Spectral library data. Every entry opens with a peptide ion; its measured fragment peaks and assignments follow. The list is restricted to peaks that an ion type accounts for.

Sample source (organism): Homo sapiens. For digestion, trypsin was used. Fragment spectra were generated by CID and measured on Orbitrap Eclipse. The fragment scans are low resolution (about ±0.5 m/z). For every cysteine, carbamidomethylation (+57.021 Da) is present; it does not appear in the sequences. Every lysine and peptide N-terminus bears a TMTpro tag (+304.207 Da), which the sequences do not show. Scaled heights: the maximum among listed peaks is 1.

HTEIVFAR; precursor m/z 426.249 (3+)
1. 221.77 : 0.04 b1++
2. 246.29 : 0.02 y2
3. 272.18 : 0.08 b2++
4. 327.81 : 0.22 b3-H2O++
5. 336.76 : 0.33 b3++
6. 384.35 : 0.13 b4-H2O++
7. 393.30 : 0.35 y3 or b4++
8. 414.37 : 0.17 a1
9. 418.36 : 0.03 y7++
10. 420.36 : 1.00 p-H2O+++
11. 442.38 : 0.19 b1
12. 443.29 : 0.03 b1 iso1
13. 492.24 : 0.28 y4
14. 493.28 : 0.06 y4 iso1
15. 605.39 : 0.34 y5
16. 606.36 : 0.08 y5 iso1
17. 672.35 : 0.03 b3
18. 734.40 : 0.06 y6
19. 735.41 : 0.02 y6 iso1
Reliability: 0.99